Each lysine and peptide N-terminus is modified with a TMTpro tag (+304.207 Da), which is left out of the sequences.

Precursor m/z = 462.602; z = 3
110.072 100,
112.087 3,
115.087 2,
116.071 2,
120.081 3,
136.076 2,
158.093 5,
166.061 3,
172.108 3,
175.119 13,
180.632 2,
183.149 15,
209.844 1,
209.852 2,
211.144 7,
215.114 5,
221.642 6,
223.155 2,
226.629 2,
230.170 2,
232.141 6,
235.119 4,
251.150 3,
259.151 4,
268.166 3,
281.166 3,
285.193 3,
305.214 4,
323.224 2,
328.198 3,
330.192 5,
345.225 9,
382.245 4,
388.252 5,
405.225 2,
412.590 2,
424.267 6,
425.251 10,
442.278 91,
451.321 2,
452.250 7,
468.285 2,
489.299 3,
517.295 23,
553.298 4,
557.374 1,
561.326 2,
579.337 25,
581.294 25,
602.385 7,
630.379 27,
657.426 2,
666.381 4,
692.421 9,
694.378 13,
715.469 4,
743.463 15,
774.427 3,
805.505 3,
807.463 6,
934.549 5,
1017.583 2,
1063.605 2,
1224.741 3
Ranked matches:
1) M[Oxidation]ELLHPLGR	confident
PTMs: oxidation on M1 | Formula: C55[13C]7H105N15[15N]2O16S | Monoisotopic mass: 1384.7821 Da | Intensity explained: 85% | Bond coverage: 8 of 8 | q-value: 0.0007 | Source protein: Methylmalonyl-CoA epimerase, mitochondrial (MCEE, Q96PE7) | Protein positions: 96-104 | Observed mass: 1384.784 Da | Residues the ladder does not order: none
Fragment assignments:
110.072 100 imm(H),
112.087 3 imm(R-NH3),
115.087 2 unknown,
116.071 2 unknown,
120.081 3 unknown,
136.076 2 unknown,
158.093 5 y1-NH3,
166.061 3 unknown,
172.108 3 unknown,
175.119 13 y1,
180.632 2 unknown,
183.149 15 internal PL-CO,
209.844 1 unknown,
209.852 2 unknown,
211.144 7 internal PL,
215.114 5 y2-NH3,
221.642 6 y4²⁺,
223.155 2 internal LH-CO,
226.629 2 unknown,
230.170 2 unknown,
232.141 6 y2,
235.119 4 internal HP,
251.150 3 internal LH,
259.151 4 unknown,
268.166 3 internal PLG,
281.166 3 unknown,
285.193 3 unknown,
305.214 4 cleaved tag,
323.224 2 unknown,
328.198 3 y3-NH3,
330.192 5 unknown,
345.225 9 y3,
382.245 4 unknown,
388.252 5 unknown,
405.225 2 internal HPLG,
412.590 2 unknown,
424.267 6 y4-H2O,
425.251 10 y4-NH3,
442.278 91 y4,
451.321 2 unknown,
452.250 7 b1,
468.285 2 unknown,
489.299 3 unknown,
517.295 23 b2-CH4SO,
553.298 4 a2,
557.374 1 unknown,
561.326 2 unknown,
579.337 25 y5,
581.294 25 b2,
602.385 7 unknown,
630.379 27 b3-CH4SO,
657.426 2 unknown,
666.381 4 a3,
692.421 9 y6,
694.378 13 b3,
715.469 4 unknown,
743.463 15 b4-CH4SO,
774.427 3 unknown,
805.505 3 y7,
807.463 6 b4,
934.549 5 y8,
1017.583 2 unknown,
1063.605 2 unknown,
1224.741 3 unknown

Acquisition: Material from Homo sapiens was analysed. Proteins were proteolysed with trypsin. Spectrometer: Q Exactive HF-X. Fragment peaks have been charge-reduced to 1+ wherever their charge could be determined.